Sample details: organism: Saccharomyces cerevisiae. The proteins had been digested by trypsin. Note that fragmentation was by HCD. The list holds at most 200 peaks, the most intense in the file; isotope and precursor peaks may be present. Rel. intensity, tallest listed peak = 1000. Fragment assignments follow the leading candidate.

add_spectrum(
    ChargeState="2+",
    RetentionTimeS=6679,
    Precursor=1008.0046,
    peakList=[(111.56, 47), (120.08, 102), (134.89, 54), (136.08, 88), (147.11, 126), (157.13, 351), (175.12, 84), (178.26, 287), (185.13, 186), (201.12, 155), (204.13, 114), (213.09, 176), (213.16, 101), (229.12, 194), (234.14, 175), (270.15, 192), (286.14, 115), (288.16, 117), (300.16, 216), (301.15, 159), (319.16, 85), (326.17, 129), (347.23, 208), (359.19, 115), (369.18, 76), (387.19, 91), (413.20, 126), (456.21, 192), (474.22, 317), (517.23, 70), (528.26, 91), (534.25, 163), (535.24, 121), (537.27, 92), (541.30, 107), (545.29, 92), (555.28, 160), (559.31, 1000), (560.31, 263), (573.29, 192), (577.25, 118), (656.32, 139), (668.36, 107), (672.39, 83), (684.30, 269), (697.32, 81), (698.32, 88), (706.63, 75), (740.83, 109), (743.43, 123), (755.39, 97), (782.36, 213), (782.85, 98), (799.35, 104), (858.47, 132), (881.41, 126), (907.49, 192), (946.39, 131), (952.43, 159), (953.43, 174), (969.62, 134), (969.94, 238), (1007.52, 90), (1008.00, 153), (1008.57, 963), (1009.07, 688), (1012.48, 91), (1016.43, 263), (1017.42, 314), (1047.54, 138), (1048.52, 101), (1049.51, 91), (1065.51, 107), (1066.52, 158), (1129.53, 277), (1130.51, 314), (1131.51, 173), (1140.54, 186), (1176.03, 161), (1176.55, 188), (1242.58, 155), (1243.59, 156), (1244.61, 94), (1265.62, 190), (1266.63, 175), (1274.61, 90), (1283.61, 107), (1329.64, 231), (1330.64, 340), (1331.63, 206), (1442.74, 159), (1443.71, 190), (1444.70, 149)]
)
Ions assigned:
y1 +K	147.11
y2 +G	204.13
y5 +SEN	534.25
y6 +Y	697.32
y9 +AM[Oxidation]T	1016.43
y10 +L	1129.53
y12 +SI	1329.64
y13 +L	1442.74
b3 +SSL	288.16
b4 +A	359.19
b5 +D	474.22
b6 +V	573.29
y3-NH3	301.15
y5-NH3	517.23
y12-H2O++	656.32
b3-H2O	270.15
b5-H2O	456.21
b6-H2O	555.28
b7-H2O	668.36
b8-H2O	755.39
a6	545.29
int(LAD)	300.16
int(SLAD)	387.19
immonium Y	136.08
y12 iso1	1330.64
Candidate peptides:
1. SSLADVLSILAM[Oxidation]TYSENGK - almost certain, 99%
Modifications: oxidation on M12
Formula: C86H143N21O32S
Calculated mass: 2013.9929 Da
Error: +0.9 ppm
Explained intensity: 25%
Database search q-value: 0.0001
Observed mass: 2013.995 Da